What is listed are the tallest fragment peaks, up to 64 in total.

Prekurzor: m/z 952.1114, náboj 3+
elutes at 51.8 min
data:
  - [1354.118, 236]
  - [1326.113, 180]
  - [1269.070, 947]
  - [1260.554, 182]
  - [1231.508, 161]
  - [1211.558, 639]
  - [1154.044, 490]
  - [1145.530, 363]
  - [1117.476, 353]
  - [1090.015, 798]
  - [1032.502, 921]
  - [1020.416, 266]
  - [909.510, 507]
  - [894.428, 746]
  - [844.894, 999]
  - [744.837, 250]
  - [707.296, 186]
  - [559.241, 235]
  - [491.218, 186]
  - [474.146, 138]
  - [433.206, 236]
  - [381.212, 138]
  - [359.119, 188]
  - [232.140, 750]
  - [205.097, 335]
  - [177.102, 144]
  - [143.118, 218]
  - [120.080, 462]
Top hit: FGIDDQDYLVSLTRNPPSESEGSDGR (99%)
Modified residues: none
Molecular formula: C120H184N34O47
Calculated monoisotopic mass: 2853.3053 Da
Matched intensity: 91%
Cleavages seen: 16 of 25
Source protein: Phosphatidylinositol 5-phosphate 4-kinase type-2 gamma (PIP4K2C, Q8TBX8)
Taxon: Homo sapiens
Order taken from the database: Y8-L9, S11-L12, T13-R14, P17-E19, S20-E21, G22-D24, G25-R26
Fragment matches:
y16++ 844.89
y23++ 1269.07
y19++ 1032.50
y20++ 1090.02
y2 232.14
y17++ 894.43
y22++ 1211.56
y21++ 1154.04
immonium F 120.08
y21-NH3++ 1145.53
y11 1117.48
b2 205.10
y10 1020.42
y14++ 744.84
y25++ 1354.12
b4 433.21
y11++ 559.24
int. DDQ 359.12
y5 491.22
y7 707.30
y23-NH3++ 1260.55
y12 1231.51
a2 177.10
int. DDQD 474.15

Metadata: organism=Homo sapiens. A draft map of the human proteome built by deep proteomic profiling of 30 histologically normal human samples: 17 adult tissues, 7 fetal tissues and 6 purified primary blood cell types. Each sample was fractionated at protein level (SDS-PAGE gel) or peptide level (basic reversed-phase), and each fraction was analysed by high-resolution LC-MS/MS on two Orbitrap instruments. Experimental condition: clinical group: histologically normal; time: fetal; material: testis; extract: basic reversed-phase peptide fractionation; method: basic reversed-phase fractionation, LTQ Orbitrap Elite; fraction: 07. Protein digestion was performed with trypsin. Ion dissociation was performed by HCD.